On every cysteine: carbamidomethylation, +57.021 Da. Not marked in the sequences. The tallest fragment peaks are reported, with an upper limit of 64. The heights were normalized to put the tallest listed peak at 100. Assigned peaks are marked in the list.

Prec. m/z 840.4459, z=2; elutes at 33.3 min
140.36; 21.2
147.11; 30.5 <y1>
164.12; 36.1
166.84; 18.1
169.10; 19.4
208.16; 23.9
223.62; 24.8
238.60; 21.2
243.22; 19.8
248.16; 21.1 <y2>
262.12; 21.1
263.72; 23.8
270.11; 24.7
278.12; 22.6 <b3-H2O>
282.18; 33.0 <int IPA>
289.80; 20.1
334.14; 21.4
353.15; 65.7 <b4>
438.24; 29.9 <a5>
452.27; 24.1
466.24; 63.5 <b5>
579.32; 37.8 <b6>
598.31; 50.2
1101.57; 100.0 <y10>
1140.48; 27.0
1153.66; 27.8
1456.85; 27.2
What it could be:
  SAHGLIPAIIQDSETK: good, 90%
Modified residues: none
Formula: C73H122N20O25
Calculated monoisotopic mass: 1678.8890 Da
Error: -7.0 ppm
Intensity explained: 47%
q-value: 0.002
Neutral mass: 1678.877 Da
Residues whose order the peaks leave open: S1-G4, P7-E14

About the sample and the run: The biological source of the sample is Flavobacterium johnsoniae UW101. Conditions of this sample: strain: UW101; material: soluble fraction; extract: SDS-PAGE gel bands, trypsin digest. Digest: trypsin. Run on Orbitrap Fusion Lumos.